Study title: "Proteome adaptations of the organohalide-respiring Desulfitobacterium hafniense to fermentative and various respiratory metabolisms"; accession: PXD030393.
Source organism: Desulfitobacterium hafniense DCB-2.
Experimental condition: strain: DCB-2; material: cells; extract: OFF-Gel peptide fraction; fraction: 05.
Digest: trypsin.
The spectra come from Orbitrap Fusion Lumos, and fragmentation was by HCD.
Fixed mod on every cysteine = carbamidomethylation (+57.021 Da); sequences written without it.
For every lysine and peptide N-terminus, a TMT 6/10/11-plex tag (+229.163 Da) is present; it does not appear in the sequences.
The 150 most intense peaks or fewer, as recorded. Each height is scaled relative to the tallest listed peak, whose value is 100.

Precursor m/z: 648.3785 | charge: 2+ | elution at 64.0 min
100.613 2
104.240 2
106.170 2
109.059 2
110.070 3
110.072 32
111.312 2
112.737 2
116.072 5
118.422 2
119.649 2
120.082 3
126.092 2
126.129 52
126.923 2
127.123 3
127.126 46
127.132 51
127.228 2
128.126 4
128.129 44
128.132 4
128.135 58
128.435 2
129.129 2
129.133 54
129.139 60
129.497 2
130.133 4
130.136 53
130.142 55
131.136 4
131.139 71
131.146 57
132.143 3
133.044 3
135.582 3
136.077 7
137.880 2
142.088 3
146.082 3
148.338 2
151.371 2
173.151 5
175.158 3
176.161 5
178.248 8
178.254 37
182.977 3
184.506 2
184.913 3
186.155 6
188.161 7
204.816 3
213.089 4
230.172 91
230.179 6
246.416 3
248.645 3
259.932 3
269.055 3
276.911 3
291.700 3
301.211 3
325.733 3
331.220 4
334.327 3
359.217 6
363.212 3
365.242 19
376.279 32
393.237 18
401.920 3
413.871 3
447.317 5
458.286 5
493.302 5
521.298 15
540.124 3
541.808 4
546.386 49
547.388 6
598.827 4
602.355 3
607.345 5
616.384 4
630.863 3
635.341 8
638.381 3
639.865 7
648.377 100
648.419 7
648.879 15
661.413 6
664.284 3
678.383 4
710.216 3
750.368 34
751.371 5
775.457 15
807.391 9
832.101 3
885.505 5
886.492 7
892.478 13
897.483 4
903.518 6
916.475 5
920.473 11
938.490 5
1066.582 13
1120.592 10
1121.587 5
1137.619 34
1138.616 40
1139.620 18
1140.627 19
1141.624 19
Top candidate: YQNDGLK
Est. probability: 99%
PTMs: only the fixed ones; Formula: C52[13C]8H96N12[15N]2O17; Share of listed intensity explained: 71%; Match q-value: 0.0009; From protein: Copper-exporting P-type ATPase (Dhaf_3727, B8FRI3); Species: Desulfitobacterium hafniense
Peak identities: prec 2+ (648.377) | whole tag (230.172) | reporter (131.139) | reporter (129.139) | reporter (128.135) | reporter (131.146) | reporter (130.142) | reporter (129.133) | reporter (130.136) | reporter (126.129) | reporter (127.132) | y3 (546.386) | reporter (127.126) | reporter (128.129) | b4 (750.368) | y1 (376.279) | a1 (365.242) | b1 (393.237) | prec 2+ 13C (648.879) | y5 (775.457) | b2 (521.298) | a6 (892.478) | b6 (920.473) | b5 (807.391) | b3 (635.341) | y6-NH3 (886.492) | prec-NH3 2+ (639.865) | immonium Y (136.077) | y3 13C (547.388) | y6 (903.518) | y4 (661.413) | a2 (493.302) | a3 (607.345) | y6-H2O (885.505) | b4 13C (751.371) | reporter (130.133) | reporter (128.132) | reporter (128.126) | reporter (131.136) | reporter 13C (132.143) | reporter (127.123) | reporter (129.129)